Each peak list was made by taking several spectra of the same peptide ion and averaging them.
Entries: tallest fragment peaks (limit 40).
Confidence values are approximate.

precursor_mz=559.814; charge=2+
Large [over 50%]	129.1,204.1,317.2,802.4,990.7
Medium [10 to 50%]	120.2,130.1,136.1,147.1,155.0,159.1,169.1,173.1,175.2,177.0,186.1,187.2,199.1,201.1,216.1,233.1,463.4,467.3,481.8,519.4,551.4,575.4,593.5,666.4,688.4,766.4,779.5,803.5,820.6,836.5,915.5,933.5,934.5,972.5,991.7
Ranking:
* KGPGLFSDIGK (0.99)
Elemental formula: C51H83N13O15
Calculated mass: 1117.6132 Da
Intensity explained: 66%
Bonds covered: 9 of 10
Residues whose order the peaks leave open: S7-D8
Fragment annotation: 120.2 immonium F, 129.1 y1-H2O, 147.1 y1, 169.1 b2-NH3, 186.1 b2, 187.2 y2-NH3, 204.1 y2, 317.2 y3, 467.3 y9++, 519.4 y5, 666.4 y6, 779.5 y7, 802.4 b8, 803.5 b8 isotope, 836.5 y8, 915.5 b9, 933.5 y9, 934.5 y9 isotope, 972.5 b10, 990.7 y10, 991.7 y10 isotope

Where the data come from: Sample organism: Zea mays. Frag. method: HCD. Fragment m/z values are accurate only to about 0.5.